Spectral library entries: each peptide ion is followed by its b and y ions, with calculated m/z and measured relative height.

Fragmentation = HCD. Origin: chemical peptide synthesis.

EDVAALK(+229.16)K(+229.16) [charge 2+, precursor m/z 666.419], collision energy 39
pic 245.077 / 26 b(2)
pic 344.145 / 15 b(3)
pic 376.276 / 48 y(1)
pic 415.182 / 7 b(4)
pic 459.331 / 36 y(4)²⁺
pic 486.219 / 9 b(5)
pic 494.850 / 39 y(5)²⁺
pic 544.384 / 100 y(6)²⁺
pic 601.897 / 14 y(7)²⁺
pic 733.534 / 18 y(2)
pic 846.618 / 15 y(3)
pic 917.655 / 18 y(4)
pic 956.561 / 13 b(7)
pic 988.692 / 13 y(5)

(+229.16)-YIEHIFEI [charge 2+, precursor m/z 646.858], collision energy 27
pic 261.145 / 3 y(2)
pic 386.713 / 63 b(4)²⁺
pic 408.213 / 13 y(3)
pic 443.255 / 61 b(5)²⁺
pic 516.789 / 44 b(6)²⁺
pic 521.297 / 3 y(4)
pic 581.311 / 100 b(7)²⁺
pic 635.360 / 9 b(3)
pic 658.356 / 1 y(5)
pic 772.419 / 28 b(4)
pic 885.503 / 23 b(5)
pic 1032.572 / 2 b(6)

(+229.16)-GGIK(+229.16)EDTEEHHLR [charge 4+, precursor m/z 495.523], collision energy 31
pic 175.119 / 33 y(1)
pic 213.135 / 15 y(3)²⁺
pic 281.664 / 48 y(4)²⁺
pic 288.203 / 24 y(2)
pic 344.213 / 6 b(2)
pic 346.185 / 14 y(5)²⁺
pic 407.781 / 20 b(4)²⁺
pic 425.262 / 66 y(3)
pic 461.230 / 40 y(7)²⁺
pic 472.302 / 21 b(5)²⁺
pic 518.944 / 25 b(10)³⁺
pic 529.816 / 100 b(6)²⁺
pic 562.321 / 32 y(4)
pic 564.630 / 12 b(11)³⁺
pic 564.967 / 13 y(12)³⁺
pic 580.340 / 32 b(7)²⁺
pic 602.325 / 14 b(12)³⁺
pic 644.861 / 80 b(8)²⁺
pic 691.363 / 15 y(5)
pic 709.382 / 88 b(9)²⁺
pic 777.912 / 16 b(10)²⁺

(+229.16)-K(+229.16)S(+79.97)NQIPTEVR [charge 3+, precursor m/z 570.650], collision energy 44
pic 175.119 / 100 y(1)
pic 274.187 / 100 y(2)
pic 294.218 / 14 b(1)²⁺
pic 301.169 / 4 y(5)²⁺
pic 377.717 / 5 b(2)²⁺
pic 434.738 / 3 b(3)²⁺
pic 498.768 / 18 b(4)²⁺
pic 504.278 / 9 y(4)
pic 555.310 / 8 b(5)²⁺
pic 587.428 / 6 b(1)
pic 601.330 / 88 y(5)
pic 714.414 / 17 y(6)
pic 842.473 / 5 y(7)
pic 956.516 / 8 y(8)

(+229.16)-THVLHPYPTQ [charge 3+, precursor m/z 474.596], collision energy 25
pic 147.076 / 9 y(1)
pic 284.176 / 2 b(3)²⁺
pic 345.177 / 6 y(3)
pic 409.248 / 27 b(5)²⁺
pic 457.774 / 8 b(6)²⁺
pic 468.277 / 5 b(2)
pic 539.306 / 100 b(7)²⁺
pic 567.345 / 3 b(3)
pic 587.832 / 3 b(8)²⁺
pic 638.356 / 58 b(9)²⁺
pic 680.429 / 8 b(4)
pic 817.488 / 15 b(5)

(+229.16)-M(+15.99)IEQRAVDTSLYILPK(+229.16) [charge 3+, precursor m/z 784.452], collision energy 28
pic 237.168 / 5 y(2)²⁺
pic 376.276 / 19 y(1)
pic 452.250 / 3 b(5)²⁺
pic 473.328 / 100 y(2)
pic 490.290 / 2 b(2)
pic 586.413 / 28 y(3)
pic 594.816 / 54 b(8)²⁺
pic 619.332 / 7 b(3)
pic 645.340 / 4 b(9)²⁺
pic 688.856 / 7 b(10)²⁺
pic 699.497 / 15 y(4)
pic 745.398 / 19 b(11)²⁺
pic 826.929 / 36 b(12)²⁺
pic 862.560 / 13 y(5)
pic 867.012 / 14 y(13)²⁺
pic 883.471 / 37 b(13)²⁺
pic 940.013 / 35 b(14)²⁺
pic 988.075 / 3 y(15)²⁺
pic 1163.724 / 13 y(8)

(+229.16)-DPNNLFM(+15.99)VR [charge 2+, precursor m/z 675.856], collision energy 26
pic 175.119 / 19 y(1)
pic 345.197 / 100 b(1)
pic 670.336 / 10 b(4)
pic 783.420 / 14 b(5)
pic 930.488 / 14 b(6)
pic 1006.514 / 52 y(8)
pic 1077.524 / 5 b(7)
pic 1176.592 / 5 b(8)

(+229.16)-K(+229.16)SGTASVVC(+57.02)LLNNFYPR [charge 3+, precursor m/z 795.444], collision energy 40
pic 175.119 / 23 y(1)
pic 272.172 / 23 y(2)
pic 337.734 / 3 b(2)²⁺
pic 366.244 / 7 b(3)²⁺
pic 416.768 / 21 b(4)²⁺
pic 435.235 / 8 y(3)
pic 452.287 / 41 b(5)²⁺
pic 495.803 / 100 b(6)²⁺
pic 545.337 / 52 b(7)²⁺
pic 582.303 / 8 y(4)
pic 587.428 / 8 b(1)
pic 594.871 / 31 b(8)²⁺
pic 674.887 / 21 b(9)²⁺
pic 696.346 / 9 y(5)
pic 731.429 / 7 b(10)²⁺
pic 810.389 / 19 y(6)
pic 832.529 / 4 b(4)
pic 903.566 / 7 b(5)
pic 923.473 / 16 y(7)
pic 990.598 / 13 b(6)
pic 1036.557 / 14 y(8)
pic 1089.667 / 6 b(7)
pic 1105.606 / 2 b(16)²⁺
pic 1188.735 / 3 b(8)
pic 1196.588 / 18 y(9)
pic 1295.656 / 9 y(10)